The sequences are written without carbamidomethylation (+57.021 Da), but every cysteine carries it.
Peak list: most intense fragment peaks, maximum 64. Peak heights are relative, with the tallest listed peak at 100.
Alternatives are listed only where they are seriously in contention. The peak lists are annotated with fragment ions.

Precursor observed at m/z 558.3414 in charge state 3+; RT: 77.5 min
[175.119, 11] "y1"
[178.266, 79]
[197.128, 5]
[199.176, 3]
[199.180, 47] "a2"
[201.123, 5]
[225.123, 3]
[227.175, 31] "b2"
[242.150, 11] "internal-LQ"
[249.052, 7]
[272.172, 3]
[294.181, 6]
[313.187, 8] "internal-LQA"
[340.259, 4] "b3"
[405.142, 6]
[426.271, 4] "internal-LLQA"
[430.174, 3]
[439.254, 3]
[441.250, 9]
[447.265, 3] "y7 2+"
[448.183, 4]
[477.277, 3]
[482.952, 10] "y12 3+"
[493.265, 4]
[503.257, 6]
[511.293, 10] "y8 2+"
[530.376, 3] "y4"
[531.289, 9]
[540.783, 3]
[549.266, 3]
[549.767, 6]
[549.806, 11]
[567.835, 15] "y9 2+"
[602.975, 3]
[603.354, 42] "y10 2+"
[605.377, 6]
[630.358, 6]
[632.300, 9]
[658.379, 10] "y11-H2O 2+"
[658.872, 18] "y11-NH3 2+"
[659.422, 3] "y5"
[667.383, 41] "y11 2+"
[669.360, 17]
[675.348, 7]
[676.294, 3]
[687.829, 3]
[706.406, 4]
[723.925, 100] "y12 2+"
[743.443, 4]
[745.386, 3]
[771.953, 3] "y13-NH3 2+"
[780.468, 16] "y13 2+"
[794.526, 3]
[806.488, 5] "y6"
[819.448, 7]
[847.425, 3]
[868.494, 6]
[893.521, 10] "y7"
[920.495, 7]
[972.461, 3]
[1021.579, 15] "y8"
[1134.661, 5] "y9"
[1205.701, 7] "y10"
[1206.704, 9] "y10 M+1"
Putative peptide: LLLQAIQSFEKKVR [very high]
Chemical formula: C77H133N21O20
Theoretical neutral mass: 1672.0036 Da
Mass error: -0.7 ppm
Matched intensity: 62%
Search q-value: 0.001
Taxon: Homo sapiens
Observed mass: 1672.002 Da
Residues the ladder does not order: K11-V13

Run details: Organism(s): Homo sapiens. Experimental condition: material: recombinant IKKbeta with IkBalpha peptide. Proteolytic enzyme: trypsin. The instrument in this experiment was Orbitrap Fusion Lumos.